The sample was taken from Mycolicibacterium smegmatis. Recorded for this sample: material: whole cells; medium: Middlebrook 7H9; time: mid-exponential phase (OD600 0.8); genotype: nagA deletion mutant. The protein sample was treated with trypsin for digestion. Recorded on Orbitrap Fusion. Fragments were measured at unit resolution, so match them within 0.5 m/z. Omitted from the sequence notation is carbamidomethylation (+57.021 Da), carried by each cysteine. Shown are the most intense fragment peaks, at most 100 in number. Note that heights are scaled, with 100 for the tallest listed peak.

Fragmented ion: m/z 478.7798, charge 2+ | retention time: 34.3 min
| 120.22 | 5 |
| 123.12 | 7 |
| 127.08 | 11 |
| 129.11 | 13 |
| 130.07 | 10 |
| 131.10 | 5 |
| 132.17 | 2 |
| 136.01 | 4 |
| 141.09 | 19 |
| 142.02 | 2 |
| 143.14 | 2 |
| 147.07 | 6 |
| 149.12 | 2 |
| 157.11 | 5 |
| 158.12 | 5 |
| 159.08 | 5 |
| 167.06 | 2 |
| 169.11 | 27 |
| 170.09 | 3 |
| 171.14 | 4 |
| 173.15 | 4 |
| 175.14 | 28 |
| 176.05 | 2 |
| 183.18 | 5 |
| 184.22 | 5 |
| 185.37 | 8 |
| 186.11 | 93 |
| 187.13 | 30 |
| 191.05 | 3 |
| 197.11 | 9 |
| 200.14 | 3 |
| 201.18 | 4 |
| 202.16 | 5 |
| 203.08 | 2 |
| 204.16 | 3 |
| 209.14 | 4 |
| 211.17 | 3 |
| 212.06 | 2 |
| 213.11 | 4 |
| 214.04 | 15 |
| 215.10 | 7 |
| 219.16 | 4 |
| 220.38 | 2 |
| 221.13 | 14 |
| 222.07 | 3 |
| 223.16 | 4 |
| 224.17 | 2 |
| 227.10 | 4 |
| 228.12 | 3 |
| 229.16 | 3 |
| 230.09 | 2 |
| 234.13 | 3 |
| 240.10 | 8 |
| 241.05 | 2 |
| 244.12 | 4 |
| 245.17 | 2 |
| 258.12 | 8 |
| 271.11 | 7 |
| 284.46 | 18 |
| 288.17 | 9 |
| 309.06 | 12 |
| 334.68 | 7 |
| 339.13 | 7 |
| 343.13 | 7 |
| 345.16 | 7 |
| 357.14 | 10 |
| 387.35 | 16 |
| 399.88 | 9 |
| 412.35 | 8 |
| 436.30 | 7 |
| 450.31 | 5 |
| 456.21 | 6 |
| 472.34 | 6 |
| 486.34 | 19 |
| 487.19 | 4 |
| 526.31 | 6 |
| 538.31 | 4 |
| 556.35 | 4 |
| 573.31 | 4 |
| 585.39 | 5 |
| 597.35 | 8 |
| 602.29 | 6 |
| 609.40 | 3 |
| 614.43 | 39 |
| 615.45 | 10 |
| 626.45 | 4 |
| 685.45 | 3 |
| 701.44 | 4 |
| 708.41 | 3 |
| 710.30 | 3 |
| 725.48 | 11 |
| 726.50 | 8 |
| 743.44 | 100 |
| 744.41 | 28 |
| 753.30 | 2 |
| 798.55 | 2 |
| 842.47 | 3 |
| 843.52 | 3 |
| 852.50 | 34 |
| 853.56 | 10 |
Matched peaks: 743.44 -> y6 | 186.11 -> a2 | 614.43 -> y5 | 744.41 -> y6+i | 175.14 -> y1 | 486.34 -> y4 | 387.35 -> y3 | 214.04 -> b2 | 725.48 -> y6-18 | 615.45 -> y5+i | 197.11 -> b2-17 | 288.17 -> y2 | 597.35 -> y5-17 | 343.13 -> b3 | 157.11 -> y1-18 | 487.19 -> y4+i | 842.47 -> y7
Sequence: NVEQVVIR
Match confidence: 99%
PTMs: none; Formula: C41H73N13O13; Monoisotopic mass: 955.5451 Da; Cleavages seen: 7 of 7